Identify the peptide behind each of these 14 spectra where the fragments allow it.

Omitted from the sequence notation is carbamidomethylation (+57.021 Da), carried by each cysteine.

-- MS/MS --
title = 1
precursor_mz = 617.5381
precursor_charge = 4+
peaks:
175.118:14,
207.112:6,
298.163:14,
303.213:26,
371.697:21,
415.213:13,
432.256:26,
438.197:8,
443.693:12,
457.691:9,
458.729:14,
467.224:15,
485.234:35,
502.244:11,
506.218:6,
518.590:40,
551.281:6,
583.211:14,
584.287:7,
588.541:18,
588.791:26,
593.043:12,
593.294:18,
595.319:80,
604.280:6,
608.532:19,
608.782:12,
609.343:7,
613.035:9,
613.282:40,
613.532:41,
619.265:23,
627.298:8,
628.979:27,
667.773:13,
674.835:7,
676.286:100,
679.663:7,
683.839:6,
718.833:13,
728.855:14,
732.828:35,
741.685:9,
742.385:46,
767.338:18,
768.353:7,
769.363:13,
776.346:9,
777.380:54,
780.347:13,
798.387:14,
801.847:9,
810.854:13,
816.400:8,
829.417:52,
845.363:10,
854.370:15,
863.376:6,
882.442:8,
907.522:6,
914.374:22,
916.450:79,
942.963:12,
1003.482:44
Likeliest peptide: KGEST[Phospho]PPHPPENLSSSFYEKR 50%; or KGES[Phospho]TPPHPPENLSSSFYEKR 45%
Localization is not certain.
Observed mass: 2466.123 Da
Labelled peaks for the leading candidate:
mz,ion
175.118,y1
303.213,y2
432.256,y3
595.319,y4
298.163,y4 2+
742.385,y5
371.697,y5 2+
829.417,y6
415.213,y6 2+
916.450,y7
458.729,y7 2+
1003.482,y8
502.244,y8 2+
728.855,y12 2+
777.380,y13 2+
518.590,y13 3+
942.963,y16 2+
628.979,y16 3+
780.347,y20 3+
583.211,b5
914.374,b8
457.691,b8 2+
506.218,b9 2+
619.265,b11 2+
676.286,b12 2+
732.828,b13 2+
776.346,b14 2+
863.376,b16 2+
485.234,b5-H3PO4
816.400,b8-H3PO4
627.298,b12-H3PO4 2+
667.773,b12-NH3 2+
683.839,b13-H3PO4 2+
767.338,b14-H2O 2+
810.854,b15-H2O 2+
854.370,b16-H2O 2+
593.043,p-H3PO4 4+
613.035,p-H2O 4+
613.282,p-NH3 4+
438.197,int. PPEN
551.281,int. PPENL
593.294,p-H3PO4 4+ isotope
613.532,p-NH3 4+ isotope

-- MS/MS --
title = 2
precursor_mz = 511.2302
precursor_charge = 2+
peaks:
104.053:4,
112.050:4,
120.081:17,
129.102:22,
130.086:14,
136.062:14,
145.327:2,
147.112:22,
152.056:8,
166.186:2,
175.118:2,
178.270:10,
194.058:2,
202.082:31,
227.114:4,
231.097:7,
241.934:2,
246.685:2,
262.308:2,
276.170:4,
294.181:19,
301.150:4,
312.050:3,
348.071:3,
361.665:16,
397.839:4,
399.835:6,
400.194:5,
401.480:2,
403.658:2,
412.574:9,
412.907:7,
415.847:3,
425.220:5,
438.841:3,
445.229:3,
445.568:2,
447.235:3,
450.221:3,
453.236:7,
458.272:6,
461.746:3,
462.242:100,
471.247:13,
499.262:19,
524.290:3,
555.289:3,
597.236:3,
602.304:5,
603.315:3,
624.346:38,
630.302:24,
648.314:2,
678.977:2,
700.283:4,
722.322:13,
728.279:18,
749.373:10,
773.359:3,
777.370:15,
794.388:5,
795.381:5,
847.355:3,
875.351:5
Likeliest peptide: SRSS[Phospho]VMFK 50%; or SRS[Phospho]SVMFK 40%; or S[Phospho]RSSVMFK 10%
Localization is not certain.
Observed mass: 1020.446 Da
Labelled peaks for the leading candidate:
mz,ion
147.112,y1
294.181,y2
425.220,y3
524.290,y4
597.236,b5
728.279,b6
875.351,b7
129.102,y1-H2O
130.086,y1-NH3
276.170,y2-H2O
227.114,b2-NH3
400.194,b4-H3PO4
499.262,b5-H3PO4
630.302,b6-H3PO4
777.370,b7-H3PO4
700.283,a6
847.355,a7
462.242,p-H3PO4 2+
104.053,M immonium
120.081,F immonium

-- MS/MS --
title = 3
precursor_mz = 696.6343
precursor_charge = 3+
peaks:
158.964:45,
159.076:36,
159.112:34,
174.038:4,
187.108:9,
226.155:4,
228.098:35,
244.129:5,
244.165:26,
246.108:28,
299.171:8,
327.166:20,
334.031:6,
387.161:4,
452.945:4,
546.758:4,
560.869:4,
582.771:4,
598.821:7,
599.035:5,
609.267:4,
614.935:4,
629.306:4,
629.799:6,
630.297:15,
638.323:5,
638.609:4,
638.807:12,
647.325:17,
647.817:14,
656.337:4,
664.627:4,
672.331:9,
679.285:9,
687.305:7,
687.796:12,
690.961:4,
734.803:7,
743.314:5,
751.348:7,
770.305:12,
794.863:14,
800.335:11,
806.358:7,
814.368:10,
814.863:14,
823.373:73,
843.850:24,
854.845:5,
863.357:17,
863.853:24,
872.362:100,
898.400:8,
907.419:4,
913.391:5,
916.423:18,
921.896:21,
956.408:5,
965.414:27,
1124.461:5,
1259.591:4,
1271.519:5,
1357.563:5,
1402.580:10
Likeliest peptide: SASVGSNQSEQDKGSSQS[Phospho]PK 80%; or SASVGSNQSEQDKGSS[Phospho]QSPK 10%; or SASVGSNQSEQDKGS[Phospho]SQSPK 5%
Localization is not certain.
Observed mass: 2086.881 Da
Labelled peaks for the leading candidate:
mz,ion
244.165,y2
770.305,y7
898.400,y8
1357.563,y12
679.285,y12 2+
743.314,y13 2+
800.335,y14 2+
843.850,y15 2+
872.362,y16 2+
921.896,y17 2+
614.935,y17 3+
965.414,y18 2+
159.076,b2
246.108,b3
226.155,y2-H2O
672.331,y7-H3PO4
1124.461,y10-NH3
1259.591,y12-H3PO4
630.297,y12-H3PO4 2+
734.803,y13-NH3 2+
751.348,y14-H3PO4 2+
794.863,y15-H3PO4 2+
823.373,y16-H3PO4 2+
863.357,y16-H2O 2+
863.853,y16-NH3 2+
913.391,y17-NH3 2+
916.423,y18-H3PO4 2+
956.408,y18-H2O 2+
228.098,b3-H2O
327.166,b4-H2O
690.961,p-NH3 3+
159.112,int. SV-CO
187.108,int. SV
244.129,int. DK
387.161,int. GSNQ

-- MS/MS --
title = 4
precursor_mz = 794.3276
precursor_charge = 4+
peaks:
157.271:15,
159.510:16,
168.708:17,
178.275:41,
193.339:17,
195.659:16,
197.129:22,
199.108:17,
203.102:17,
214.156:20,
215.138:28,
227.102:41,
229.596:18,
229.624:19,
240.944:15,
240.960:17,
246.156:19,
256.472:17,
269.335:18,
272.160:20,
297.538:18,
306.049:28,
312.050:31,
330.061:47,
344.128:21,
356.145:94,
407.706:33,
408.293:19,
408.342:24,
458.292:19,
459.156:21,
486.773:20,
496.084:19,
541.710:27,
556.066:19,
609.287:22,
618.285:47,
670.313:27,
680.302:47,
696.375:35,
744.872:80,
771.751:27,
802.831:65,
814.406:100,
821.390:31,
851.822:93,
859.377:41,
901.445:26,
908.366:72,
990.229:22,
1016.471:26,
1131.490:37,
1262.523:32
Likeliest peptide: no reliable match
Observed mass: 3173.281 Da

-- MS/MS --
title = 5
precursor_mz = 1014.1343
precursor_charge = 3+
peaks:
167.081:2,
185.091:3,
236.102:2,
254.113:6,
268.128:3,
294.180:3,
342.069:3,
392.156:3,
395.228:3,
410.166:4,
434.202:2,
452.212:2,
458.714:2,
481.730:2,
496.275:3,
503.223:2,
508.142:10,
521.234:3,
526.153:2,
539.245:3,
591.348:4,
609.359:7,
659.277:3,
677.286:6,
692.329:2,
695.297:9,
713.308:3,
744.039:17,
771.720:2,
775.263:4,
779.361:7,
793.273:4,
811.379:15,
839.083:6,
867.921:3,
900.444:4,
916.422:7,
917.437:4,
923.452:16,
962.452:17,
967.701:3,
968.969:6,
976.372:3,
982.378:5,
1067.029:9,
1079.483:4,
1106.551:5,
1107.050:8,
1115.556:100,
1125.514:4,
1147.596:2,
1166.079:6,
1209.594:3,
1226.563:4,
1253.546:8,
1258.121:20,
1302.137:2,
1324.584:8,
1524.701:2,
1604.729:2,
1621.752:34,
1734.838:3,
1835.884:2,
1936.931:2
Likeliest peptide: SSS[Phospho]PSPSTPPVTTLPSLASSYHSNTQSSR 60%; or SS[Phospho]SPSPSTPPVTTLPSLASSYHSNTQSSR 20%; or S[Phospho]SSPSPSTPPVTTLPSLASSYHSNTQSSR 15%
Localization is not certain.
Observed mass: 3039.381 Da
Labelled peaks for the leading candidate:
mz,ion
692.329,y6
779.361,y7
916.422,y8
458.714,y8 2+
1079.483,y9
1253.546,y11
1324.584,y12
1524.701,y14
1621.752,y15
811.379,y15 2+
1734.838,y16
867.921,y16 2+
1835.884,y17
1936.931,y18
968.969,y18 2+
1067.029,y20 2+
1115.556,y21 2+
1166.079,y22 2+
1209.594,y23 2+
1258.121,y24 2+
900.444,y26 3+
342.069,b3
526.153,b5
1604.729,y15-NH3
1106.551,y21-H2O 2+
1107.050,y21-NH3 2+
508.142,b5-H2O
713.308,b8-H3PO4
793.273,b8-H2O
167.081,int. PS-H2O
185.091,int. PS
294.180,int. PPV
395.228,int. TPPV
496.275,int. PPVTT
609.359,int. PPVTTL
917.437,y8 isotope

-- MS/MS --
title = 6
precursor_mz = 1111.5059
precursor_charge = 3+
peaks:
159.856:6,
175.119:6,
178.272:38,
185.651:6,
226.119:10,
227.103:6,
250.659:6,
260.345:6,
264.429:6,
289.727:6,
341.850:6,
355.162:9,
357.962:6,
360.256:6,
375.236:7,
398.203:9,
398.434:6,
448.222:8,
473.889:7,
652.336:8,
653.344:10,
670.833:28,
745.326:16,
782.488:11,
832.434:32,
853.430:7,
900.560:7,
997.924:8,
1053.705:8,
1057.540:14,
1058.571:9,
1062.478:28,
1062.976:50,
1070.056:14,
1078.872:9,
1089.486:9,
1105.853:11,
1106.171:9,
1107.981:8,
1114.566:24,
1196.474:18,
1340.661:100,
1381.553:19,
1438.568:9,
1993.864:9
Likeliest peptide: no reliable match
Observed mass: 3331.496 Da

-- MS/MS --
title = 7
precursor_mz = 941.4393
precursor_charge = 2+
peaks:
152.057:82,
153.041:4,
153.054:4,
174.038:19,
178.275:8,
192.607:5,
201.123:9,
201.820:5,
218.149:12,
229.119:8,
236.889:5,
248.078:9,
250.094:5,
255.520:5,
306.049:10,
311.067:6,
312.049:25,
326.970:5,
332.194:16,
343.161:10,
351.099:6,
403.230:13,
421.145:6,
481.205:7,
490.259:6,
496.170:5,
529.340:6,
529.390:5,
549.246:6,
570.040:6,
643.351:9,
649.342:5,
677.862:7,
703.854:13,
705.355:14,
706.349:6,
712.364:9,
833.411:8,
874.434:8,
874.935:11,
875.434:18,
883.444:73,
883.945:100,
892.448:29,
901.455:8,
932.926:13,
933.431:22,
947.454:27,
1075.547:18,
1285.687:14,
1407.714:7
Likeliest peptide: DINSS[Phospho]PLKNQGGSTANAK 95%; or DINS[Phospho]SPLKNQGGSTANAK 5%
Localization is not certain.
Calculated mass: 1880.8629 Da
Precursor mass error: +0.6 ppm
Explained intensity: 32%
Bonds covered: 10 of 17
Observed mass: 1880.864 Da
Residues whose order the peaks leave open: D1-I2, S4-S5, P6-L7, G11-T14, A17-K18
Labelled peaks for the leading candidate:
mz,ion
218.149,y2
332.194,y3
403.230,y4
705.355,y8
833.411,y9
947.454,y10
1075.547,y11
1285.687,y13
643.351,y13 2+
229.119,b2
343.161,b3
677.862,y14-H3PO4 2+
201.123,a2
892.448,p-H3PO4 2+
932.926,p-NH3 2+
706.349,y8 isotope
933.431,p-NH3 2+ isotope

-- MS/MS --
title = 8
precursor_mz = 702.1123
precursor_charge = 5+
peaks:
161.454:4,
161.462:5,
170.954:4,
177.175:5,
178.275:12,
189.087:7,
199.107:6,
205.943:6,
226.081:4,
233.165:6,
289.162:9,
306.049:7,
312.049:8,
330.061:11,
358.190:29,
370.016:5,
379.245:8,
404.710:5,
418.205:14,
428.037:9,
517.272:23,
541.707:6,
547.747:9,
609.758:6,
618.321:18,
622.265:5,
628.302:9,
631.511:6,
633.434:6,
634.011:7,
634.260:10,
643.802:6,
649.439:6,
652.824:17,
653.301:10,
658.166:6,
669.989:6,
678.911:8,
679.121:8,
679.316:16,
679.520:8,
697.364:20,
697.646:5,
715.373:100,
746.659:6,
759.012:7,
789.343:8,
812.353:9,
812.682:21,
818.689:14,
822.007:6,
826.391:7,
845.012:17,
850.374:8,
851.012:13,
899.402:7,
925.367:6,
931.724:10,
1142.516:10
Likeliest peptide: none found
Observed mass: 3505.525 Da

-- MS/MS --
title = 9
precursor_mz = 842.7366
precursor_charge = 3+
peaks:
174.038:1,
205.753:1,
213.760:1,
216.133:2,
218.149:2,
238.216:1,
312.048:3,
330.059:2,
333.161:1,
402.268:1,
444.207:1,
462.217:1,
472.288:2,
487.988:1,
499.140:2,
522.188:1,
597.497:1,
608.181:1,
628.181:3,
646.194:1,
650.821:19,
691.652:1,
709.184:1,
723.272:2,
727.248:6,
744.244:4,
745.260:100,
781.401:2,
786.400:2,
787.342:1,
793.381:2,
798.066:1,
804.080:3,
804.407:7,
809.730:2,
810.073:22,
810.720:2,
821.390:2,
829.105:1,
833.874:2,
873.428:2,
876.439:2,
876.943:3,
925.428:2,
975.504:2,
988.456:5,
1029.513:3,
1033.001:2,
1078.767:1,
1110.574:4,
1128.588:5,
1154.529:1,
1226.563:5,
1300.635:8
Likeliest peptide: not identified
Observed mass: 2525.188 Da

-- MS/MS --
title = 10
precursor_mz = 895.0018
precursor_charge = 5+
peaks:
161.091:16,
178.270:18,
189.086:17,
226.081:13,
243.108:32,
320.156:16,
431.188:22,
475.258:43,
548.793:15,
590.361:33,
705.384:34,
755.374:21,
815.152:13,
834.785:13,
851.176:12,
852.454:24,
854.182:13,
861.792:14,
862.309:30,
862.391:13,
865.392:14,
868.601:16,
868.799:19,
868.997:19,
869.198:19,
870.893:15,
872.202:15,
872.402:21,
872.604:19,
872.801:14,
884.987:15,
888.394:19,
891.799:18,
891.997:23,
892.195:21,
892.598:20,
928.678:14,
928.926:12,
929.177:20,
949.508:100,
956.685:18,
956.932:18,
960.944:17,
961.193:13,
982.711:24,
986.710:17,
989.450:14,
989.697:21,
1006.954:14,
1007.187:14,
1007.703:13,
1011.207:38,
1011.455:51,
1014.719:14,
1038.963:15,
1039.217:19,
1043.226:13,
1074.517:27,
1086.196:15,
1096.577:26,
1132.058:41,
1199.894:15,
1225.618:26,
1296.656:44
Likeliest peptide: no confident match
Observed mass: 4469.973 Da

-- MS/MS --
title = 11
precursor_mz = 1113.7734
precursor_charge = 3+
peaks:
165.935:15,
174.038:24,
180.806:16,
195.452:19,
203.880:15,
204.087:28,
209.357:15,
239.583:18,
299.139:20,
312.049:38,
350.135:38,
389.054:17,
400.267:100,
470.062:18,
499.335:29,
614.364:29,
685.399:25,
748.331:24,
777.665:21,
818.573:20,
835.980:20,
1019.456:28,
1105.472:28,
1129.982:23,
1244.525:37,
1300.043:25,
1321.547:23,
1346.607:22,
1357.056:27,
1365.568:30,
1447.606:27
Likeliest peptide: not identified
Observed mass: 3338.298 Da

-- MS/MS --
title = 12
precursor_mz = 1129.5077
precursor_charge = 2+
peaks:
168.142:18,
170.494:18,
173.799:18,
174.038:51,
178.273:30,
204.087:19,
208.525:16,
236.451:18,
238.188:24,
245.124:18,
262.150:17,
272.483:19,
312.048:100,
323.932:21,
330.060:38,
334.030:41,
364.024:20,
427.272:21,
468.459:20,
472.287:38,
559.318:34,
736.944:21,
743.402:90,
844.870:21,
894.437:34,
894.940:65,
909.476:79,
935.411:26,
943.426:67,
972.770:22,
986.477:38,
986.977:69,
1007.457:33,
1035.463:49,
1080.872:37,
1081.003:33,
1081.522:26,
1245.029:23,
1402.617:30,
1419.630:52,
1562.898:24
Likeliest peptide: unidentified
Observed mass: 2257.001 Da

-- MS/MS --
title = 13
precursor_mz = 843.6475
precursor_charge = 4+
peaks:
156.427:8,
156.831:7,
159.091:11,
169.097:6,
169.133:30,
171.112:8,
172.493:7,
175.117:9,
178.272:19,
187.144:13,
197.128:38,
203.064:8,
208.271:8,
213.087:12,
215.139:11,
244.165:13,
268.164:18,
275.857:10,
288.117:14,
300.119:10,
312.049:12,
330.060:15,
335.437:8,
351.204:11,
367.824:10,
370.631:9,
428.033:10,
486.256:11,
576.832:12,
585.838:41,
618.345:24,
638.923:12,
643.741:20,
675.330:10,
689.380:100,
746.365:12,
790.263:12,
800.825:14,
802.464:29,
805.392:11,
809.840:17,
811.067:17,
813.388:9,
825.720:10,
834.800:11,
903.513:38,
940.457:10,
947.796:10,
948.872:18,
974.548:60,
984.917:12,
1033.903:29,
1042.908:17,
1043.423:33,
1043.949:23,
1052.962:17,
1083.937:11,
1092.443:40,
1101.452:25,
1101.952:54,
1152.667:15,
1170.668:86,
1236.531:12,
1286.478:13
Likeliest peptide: not identified
Observed mass: 3370.561 Da

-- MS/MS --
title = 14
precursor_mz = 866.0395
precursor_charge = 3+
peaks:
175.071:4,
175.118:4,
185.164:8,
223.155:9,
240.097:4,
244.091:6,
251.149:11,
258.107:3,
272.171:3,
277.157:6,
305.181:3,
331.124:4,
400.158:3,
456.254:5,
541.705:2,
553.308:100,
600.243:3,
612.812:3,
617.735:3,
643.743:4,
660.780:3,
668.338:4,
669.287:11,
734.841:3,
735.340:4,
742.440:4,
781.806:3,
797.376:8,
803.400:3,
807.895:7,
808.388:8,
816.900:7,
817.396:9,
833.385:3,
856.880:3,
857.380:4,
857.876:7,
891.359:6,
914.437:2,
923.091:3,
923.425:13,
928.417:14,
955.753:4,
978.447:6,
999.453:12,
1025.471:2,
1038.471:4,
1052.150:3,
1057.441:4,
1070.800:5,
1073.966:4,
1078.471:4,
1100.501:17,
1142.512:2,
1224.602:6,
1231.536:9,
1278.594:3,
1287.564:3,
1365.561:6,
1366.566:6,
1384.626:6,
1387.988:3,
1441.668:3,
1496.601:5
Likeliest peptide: SSSSTS[Phospho]LNSHSPLMTAMEDPPSPR 30%; or SSSSTSLNSHS[Phospho]PLMTAMEDPPSPR 25%; or SSSSTSLNS[Phospho]HSPLMTAMEDPPSPR 20%; or SSS[Phospho]STSLNSHSPLMTAMEDPPSPR 10%; or something else 15%
Localization is not certain.
Observed mass: 2595.097 Da
Labelled peaks for the leading candidate:
mz,ion
175.118,y1
272.171,y2
456.254,y4
553.308,y5
277.157,y5 2+
668.338,y6
797.376,y7
928.417,y8
999.453,y9
1100.501,y10
1231.536,y11
1441.668,y13
833.385,y15 2+
1073.966,y19 2+
175.071,b2
1365.561,b13
1496.601,b14
244.091,b3-H2O
331.124,b4-H2O
1057.441,b11-H3PO4
617.735,b12-H2O 2+
891.359,b17-H2O 2+
1366.566,b13 isotope

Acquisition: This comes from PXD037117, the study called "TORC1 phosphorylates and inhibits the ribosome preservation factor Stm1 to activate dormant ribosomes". Organisms in this study: Saccharomyces cerevisiae and Homo sapiens. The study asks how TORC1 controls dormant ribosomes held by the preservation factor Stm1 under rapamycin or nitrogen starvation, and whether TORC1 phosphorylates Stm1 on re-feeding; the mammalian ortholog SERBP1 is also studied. These spectra were measured on Orbitrap Fusion Lumos.